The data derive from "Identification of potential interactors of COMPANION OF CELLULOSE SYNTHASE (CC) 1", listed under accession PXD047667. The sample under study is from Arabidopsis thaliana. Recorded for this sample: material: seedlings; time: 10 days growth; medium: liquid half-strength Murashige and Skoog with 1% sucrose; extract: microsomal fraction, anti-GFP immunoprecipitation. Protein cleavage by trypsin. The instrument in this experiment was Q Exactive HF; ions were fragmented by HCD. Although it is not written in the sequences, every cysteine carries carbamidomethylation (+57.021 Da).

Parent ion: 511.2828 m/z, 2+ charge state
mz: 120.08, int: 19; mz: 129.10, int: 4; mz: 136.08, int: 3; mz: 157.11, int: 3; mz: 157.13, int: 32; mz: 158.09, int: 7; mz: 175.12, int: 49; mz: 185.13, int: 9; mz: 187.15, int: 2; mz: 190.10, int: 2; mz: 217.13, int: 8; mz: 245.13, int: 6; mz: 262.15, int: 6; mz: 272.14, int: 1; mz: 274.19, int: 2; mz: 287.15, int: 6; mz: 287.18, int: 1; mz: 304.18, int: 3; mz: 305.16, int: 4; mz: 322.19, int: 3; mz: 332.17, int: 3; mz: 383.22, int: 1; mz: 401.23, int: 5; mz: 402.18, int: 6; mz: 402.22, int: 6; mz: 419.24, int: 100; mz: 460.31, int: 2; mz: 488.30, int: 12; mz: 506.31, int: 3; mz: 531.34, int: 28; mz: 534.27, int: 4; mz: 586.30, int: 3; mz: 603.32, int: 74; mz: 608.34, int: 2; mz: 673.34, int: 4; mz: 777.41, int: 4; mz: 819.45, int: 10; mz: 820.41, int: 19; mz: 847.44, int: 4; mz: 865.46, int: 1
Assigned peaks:
| m/z | ion |
|---|---|
| 120.08 | imm F |
| 157.11 | y1-H2O |
| 157.13 | a2 |
| 158.09 | y1-NH3 |
| 175.12 | y1 |
| 185.13 | b2 |
| 217.13 | internal PF-CO |
| 245.13 | internal PF |
| 272.14 | internal RD |
| 304.18 | y2-H2O |
| 305.16 | y2-NH3 |
| 322.19 | y2 |
| 401.23 | y3-H2O |
| 419.24 | y3 |
| 460.31 | a4 |
| 488.30 | b4 |
| 534.27 | y4 |
| 586.30 | b5-NH3 |
| 603.32 | b5 |
| 673.34 | y5-NH3 |
| 819.45 | a7 |
| 820.41 | y6-NH3 |
| 847.44 | b7 |
Call: AIFRDPFR (confidence 99%)
PTMs: none | Monoisotopic mass: 1020.5505 Da | Mass error: +0.5 ppm | Explained intensity: 82%